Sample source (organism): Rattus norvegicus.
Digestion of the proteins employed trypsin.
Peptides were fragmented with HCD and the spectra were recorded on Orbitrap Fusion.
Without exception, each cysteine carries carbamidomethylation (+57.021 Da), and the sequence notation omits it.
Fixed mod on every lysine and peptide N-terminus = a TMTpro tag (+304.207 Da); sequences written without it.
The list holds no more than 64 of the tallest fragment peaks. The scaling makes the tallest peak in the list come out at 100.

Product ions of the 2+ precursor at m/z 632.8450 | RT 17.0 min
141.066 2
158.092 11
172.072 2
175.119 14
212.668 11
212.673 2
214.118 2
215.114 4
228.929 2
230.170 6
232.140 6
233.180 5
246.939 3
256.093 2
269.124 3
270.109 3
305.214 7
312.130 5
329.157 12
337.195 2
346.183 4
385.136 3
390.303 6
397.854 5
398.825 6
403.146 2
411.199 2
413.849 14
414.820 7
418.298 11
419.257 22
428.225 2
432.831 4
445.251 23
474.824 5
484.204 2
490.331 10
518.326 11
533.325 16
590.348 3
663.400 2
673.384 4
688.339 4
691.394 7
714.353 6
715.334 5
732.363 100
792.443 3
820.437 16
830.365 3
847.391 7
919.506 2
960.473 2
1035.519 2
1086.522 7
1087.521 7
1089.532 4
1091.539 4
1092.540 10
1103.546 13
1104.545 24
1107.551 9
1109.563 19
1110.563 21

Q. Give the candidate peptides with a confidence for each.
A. LDGTEVNGR (99%)

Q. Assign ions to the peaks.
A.
158.092  y1-NH3
172.072  internal NG
175.119  y1
214.118  internal VN
215.114  y2-NH3
232.140  y2
305.214  whole tag
329.157  y3-NH3
346.183  y3
390.303  a1
403.146  internal DGTE
418.298  b1
428.225  y4-NH3
445.251  y4
533.325  b2
590.348  b3
663.400  a4
673.384  b4-H2O
691.394  b4
714.353  y7-H2O
715.334  y7-NH3
732.363  y7
792.443  a5
820.437  b5
830.365  y8-NH3
847.391  y8
919.506  b6

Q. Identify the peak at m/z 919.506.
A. The signal at m/z 919.506 corresponds to b6, namely the first 6 residues (LDGTEV), charge 1+.